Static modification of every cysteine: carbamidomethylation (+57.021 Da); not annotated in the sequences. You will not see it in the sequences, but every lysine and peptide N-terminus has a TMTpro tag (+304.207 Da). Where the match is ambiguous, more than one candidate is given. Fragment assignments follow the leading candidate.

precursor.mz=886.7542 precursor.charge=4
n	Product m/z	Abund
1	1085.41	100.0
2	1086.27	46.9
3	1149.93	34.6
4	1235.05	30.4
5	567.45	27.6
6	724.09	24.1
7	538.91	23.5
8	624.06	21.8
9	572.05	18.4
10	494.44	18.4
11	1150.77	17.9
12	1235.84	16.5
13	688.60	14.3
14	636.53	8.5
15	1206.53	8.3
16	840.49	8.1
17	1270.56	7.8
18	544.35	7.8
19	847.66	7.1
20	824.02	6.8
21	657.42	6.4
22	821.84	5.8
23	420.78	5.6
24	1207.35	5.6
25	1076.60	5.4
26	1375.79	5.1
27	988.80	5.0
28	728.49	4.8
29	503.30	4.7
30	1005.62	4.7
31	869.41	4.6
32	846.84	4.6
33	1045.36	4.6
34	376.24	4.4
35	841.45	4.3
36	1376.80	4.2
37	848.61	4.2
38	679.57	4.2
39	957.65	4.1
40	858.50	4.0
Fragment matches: 376.24 b1 | 538.91 b9^2 | 544.35 b3 | 567.45 b10^2 | 572.05 y7^2 | 624.06 b11^2 | 636.53 y8^2 or y14-18^3 | 657.42 b4 | 688.60 b12^2 | 724.09 y16^3 | 728.49 y10^2 | 840.49 b7-18 | 841.45 b7-18 isotope | 858.50 b7 | 1005.62 b8 | 1076.60 b9 | 1085.41 y16^2 | 1149.93 y17^2 | 1206.53 y18^2 | 1235.05 y19^2 | 1270.56 y20^2 | 1375.79 b12 | 1376.80 b12 isotope
Possible identities:
1. APALGGSFAGLEPM[+15.9949]GLLWALEPEKPLVR (0.99)
Calculated monoisotopic mass: 3542.9820 Da | Mass error: +1.6 ppm | Cleavages seen: 11 of 27 | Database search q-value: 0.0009

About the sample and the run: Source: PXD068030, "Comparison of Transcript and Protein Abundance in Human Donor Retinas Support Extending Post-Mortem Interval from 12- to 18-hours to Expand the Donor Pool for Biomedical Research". The sample was prepared from Homo sapiens. Sample conditions: material: retina (macular punch inferior to fovea); mixed in multiplex: post-mortem interval 12 h and 18 h, 7 donors; fraction: high pH fraction 33% acetonitrile. Peptides were generated by digestion with trypsin. Mass spectrometer Orbitrap Eclipse, fragmentation CID. Fragment m/z values are accurate only to about 0.5.